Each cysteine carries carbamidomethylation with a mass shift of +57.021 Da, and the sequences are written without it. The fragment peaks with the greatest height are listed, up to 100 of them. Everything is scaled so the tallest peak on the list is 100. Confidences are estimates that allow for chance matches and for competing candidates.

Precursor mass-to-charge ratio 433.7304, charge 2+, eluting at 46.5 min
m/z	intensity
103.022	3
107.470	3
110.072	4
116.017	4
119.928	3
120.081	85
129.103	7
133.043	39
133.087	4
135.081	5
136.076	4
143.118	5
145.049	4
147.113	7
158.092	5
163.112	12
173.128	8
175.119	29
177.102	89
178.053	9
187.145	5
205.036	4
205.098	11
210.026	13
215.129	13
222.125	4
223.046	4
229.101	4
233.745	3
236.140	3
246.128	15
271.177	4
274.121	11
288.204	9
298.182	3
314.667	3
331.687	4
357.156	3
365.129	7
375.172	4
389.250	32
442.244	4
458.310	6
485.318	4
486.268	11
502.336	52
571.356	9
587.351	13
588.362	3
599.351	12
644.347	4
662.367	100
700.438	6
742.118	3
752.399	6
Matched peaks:
175.119 y1 +R
288.204 y2 +L
389.250 y3 +T
502.336 y4 +L
662.367 y5 +C
331.687 y5(2+)
205.098 b2 +GF
365.129 b3 +C
158.092 y1-NH3
271.177 y2-NH3
177.102 a2
246.128 CL-CO internal
274.121 CL internal
375.172 CLT internal
120.081 immonium F
133.043 immonium C(cam)
Best candidate: GFCLTLR - 50% or GFCLTIR - 50%

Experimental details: Proteins were proteolysed with trypsin. Mass spectrometer Q Exactive, fragmentation HCD.